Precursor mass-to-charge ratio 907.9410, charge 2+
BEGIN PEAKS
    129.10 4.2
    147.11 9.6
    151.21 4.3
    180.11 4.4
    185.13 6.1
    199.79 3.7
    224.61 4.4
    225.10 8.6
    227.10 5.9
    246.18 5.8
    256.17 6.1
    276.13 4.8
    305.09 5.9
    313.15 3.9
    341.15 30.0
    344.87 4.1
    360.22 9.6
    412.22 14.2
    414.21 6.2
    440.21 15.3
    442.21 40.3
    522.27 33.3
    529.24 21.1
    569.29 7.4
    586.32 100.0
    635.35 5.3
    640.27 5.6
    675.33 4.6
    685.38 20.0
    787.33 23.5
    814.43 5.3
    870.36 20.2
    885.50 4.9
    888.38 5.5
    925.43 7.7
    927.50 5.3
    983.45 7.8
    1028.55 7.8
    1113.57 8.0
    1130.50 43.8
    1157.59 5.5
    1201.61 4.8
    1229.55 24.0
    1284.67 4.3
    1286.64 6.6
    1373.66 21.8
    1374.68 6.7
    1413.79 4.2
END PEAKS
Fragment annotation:
y_1 +K	147.11
y_2 +V	246.18
y_3 +N	360.22
y_5 +PE	586.32
y_6 +V	685.38
y_7 +E	814.43
y_8 +L	927.50
y_9 +T	1028.55
y_10 +E	1157.59
y_11 +E	1286.64
y_12 +S	1373.66
b_3 +[+27.9949]-YIH	442.21
b_4 +S	529.24
b_6 +EE	787.33
b_7 +T	888.38
b_9 +LE	1130.50
b_10 +V	1229.55
y_1-H2O	129.10
y_5-NH3	569.29
b_5-H2O	640.27
b_7-H2O	870.36
b_8-H2O	983.45
a_3	414.21
HS internal	225.10
PE internal	227.10
PEN internal	341.15
VPEN internal	440.21
Putative peptide: [+27.9949]-YIHSEETLEVPENVK (90%)
Mods: formylation on the N-terminus
Elemental formula: C80H123N19O29
Monoisotopic mass: 1813.8734 Da
Mass error: -3.3 ppm
Intensity explained: 76%
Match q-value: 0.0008
Species: Sordaria macrospora
Precursor neutral mass: 1813.867 Da
Residues whose order the peaks leave open: Y1-H3, P11-E12

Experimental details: The sample is from Sordaria macrospora. Sample conditions: genotype: wild type; medium: SWG medium. Proteins were digested with trypsin. Fragment spectra were generated by HCD and measured on Q Exactive HF.